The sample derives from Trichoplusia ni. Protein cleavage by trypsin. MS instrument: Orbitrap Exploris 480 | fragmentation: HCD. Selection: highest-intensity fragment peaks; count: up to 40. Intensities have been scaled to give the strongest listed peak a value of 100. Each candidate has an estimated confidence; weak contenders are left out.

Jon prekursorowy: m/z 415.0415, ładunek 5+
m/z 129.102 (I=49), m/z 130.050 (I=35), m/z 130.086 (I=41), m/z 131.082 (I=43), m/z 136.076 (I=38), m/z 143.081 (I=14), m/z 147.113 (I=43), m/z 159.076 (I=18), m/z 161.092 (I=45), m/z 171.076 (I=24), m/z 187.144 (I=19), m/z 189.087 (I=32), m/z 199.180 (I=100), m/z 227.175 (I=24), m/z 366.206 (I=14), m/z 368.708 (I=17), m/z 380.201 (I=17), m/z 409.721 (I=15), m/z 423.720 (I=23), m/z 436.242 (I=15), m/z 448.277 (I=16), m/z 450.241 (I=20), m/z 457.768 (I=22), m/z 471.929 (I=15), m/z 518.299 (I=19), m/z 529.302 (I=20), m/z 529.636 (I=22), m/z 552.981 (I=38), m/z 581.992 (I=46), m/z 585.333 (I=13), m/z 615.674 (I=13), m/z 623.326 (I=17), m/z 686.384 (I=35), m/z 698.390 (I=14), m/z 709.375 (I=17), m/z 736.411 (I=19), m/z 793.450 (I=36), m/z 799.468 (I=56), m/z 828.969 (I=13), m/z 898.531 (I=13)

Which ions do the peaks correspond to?
147.113 -> y1 | 448.277 -> y4 | 585.333 -> y5 | 686.384 -> y6 | 799.468 -> y7 | 898.531 -> y8 | 518.299 -> y9(2+) | 793.450 -> y14(2+) | 529.302 -> y14(3+) | 828.969 -> y15(2+) | 552.981 -> y15(3+) | 581.992 -> y16(3+) | 615.674 -> y17(3+) | 227.175 -> b2 | 129.102 -> y1-18 | 130.086 -> y1-17 | 199.180 -> a2 | 131.082 -> int(SA-28) | 159.076 -> int(SA) | 161.092 -> int(TS-28) | 171.076 -> int(TS-18) | 189.087 -> int(TS) | 529.636 -> y14(3+) M+1

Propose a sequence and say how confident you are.
LLTSASGLRHHVITHSTLK [very strong, 99%]